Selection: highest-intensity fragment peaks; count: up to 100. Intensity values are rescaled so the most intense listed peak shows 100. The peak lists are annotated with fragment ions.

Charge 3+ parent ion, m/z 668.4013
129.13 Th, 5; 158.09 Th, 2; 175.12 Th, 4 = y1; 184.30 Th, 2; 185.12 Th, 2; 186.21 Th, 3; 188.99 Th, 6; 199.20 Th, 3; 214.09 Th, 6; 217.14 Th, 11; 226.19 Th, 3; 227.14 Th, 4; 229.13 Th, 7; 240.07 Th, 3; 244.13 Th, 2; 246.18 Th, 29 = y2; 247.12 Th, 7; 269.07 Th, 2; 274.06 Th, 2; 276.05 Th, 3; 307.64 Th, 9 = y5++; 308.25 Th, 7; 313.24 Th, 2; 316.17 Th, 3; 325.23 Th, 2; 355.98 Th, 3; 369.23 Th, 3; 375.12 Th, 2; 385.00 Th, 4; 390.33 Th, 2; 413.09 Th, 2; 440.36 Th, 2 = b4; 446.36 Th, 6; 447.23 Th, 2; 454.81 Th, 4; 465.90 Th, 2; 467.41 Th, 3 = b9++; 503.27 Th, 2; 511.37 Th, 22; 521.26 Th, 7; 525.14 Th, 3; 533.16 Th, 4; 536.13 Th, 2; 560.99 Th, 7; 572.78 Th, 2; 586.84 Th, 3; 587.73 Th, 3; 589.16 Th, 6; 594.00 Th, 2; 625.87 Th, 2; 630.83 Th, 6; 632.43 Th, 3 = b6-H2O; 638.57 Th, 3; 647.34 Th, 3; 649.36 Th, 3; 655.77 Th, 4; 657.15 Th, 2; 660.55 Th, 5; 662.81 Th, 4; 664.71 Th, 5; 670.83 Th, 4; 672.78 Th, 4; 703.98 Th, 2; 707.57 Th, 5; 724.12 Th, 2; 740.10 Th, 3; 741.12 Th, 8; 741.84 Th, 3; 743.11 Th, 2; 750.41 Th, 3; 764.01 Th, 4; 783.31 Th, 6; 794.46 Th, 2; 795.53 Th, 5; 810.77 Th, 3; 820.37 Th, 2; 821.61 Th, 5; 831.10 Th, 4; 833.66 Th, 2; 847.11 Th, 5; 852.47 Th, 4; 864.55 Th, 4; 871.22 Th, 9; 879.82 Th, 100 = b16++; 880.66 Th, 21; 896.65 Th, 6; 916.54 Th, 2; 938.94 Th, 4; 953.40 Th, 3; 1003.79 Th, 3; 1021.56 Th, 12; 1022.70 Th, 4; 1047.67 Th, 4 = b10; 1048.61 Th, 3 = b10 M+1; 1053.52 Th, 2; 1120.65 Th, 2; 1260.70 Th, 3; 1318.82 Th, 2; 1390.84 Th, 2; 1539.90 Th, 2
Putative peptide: IGLRPIVAINKVDRPDAR
Estimated probability: 0.99
Modifications: none
Elemental formula: C88H155N29O24
Monoisotopic mass: 2002.1800 Da
Error: +1.0 ppm
Intensity explained: 29%
Protein match: Large ribosomal subunit assembly factor BipA (typA, A0A1S1P7R4)
Position in protein: 117-134
Neutral mass: 2002.182 Da

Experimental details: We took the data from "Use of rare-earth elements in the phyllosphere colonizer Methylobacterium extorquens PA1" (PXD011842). Derived from Methylorubrum extorquens PA1. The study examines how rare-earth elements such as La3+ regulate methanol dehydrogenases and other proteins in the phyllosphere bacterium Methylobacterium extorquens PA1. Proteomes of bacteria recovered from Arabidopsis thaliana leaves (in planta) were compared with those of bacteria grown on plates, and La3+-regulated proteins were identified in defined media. Conditions of this sample: strain: PA1; material: bacterial cells. Enzyme used for proteolysis: trypsin. Instrument = Orbitrap Fusion; fragmentation = HCD. Low-resolution MS/MS; allow 0.5 m/z on fragment masses.